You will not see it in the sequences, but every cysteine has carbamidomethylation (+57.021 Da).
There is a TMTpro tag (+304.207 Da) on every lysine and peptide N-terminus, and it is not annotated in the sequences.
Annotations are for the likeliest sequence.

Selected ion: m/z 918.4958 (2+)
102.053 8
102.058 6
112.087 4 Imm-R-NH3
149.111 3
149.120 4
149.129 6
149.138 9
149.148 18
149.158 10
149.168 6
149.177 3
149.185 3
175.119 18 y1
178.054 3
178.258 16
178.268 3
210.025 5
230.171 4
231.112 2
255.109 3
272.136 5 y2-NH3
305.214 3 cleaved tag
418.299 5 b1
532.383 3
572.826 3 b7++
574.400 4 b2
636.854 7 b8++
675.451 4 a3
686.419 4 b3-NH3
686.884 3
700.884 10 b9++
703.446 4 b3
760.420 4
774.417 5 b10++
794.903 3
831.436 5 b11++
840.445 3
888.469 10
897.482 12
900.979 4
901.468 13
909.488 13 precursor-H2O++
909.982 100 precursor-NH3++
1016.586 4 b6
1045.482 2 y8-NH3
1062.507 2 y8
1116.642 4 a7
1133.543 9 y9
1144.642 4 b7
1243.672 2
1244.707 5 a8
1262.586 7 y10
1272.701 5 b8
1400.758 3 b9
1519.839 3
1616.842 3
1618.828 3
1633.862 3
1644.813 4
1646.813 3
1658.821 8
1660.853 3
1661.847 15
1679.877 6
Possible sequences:
  LREANQQQQFNR, probability 99%
Chemical formula: C71[13C]7H127N25[15N]2O24
Protein: Spectrin alpha chain, non-erythrocytic 1 (Sptan1, P16546)
Species: Mus musculus
Order taken from the database: N5-Q6

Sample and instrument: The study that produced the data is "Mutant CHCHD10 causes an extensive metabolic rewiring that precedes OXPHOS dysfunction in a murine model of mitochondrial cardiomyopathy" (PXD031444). Source organism: Mus musculus. Proteins were cut into peptides with trypsin. Acquisition: HCD on Orbitrap Fusion Lumos.